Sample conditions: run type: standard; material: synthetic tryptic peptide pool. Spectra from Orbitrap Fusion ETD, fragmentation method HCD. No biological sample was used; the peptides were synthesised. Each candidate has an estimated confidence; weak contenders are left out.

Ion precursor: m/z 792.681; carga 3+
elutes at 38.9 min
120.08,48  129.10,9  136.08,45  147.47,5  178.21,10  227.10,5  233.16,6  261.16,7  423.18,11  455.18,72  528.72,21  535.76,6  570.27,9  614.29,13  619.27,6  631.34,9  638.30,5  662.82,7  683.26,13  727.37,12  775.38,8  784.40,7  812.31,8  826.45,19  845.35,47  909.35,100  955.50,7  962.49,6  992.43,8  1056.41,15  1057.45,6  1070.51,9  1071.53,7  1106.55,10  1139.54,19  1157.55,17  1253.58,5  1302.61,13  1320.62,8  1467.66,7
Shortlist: {"ISEHFLVEDSYFPENM[Oxidation]C[Carbamidomethyl]SR": "99%"}
PTMs: oxidation on M16 and carbamidomethylation on C17
Calculated monoisotopic mass: 2375.0198 Da
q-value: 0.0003
Termini: one end was not made by the enzyme
Order not shown by the fragments: I1-F5, N15-R19
Fragment matches:
120.08,48(immonium F)  129.10,9(none)  136.08,45(immonium Y)  147.47,5(none)  178.21,10(none)  227.10,5(internal-PE)  233.16,6(internal-FL-CO)  261.16,7(internal-FL)  423.18,11(y7-CH4SO++)  455.18,72(y7++)  528.72,21(y8++)  535.76,6(b9++)  570.27,9(b10-H2O++)  614.29,13(b5)  619.27,6(y5-CH4SO)  631.34,9(none)  638.30,5(none)  662.82,7(none)  683.26,13(y5)  727.37,12(b6)  775.38,8(none)  784.40,7(none)  812.31,8(y6)  826.45,19(b7)  845.35,47(y7-CH4SO)  909.35,100(y7)  955.50,7(b8)  962.49,6(none)  992.43,8(y8-CH4SO)  1056.41,15(y8)  1057.45,6(none)  1070.51,9(b9)  1071.53,7(b9 M+1)  1106.55,10(none)  1139.54,19(b10-H2O)  1157.55,17(b10)  1253.58,5(none)  1302.61,13(b11-H2O)  1320.62,8(b11)  1467.66,7(b12)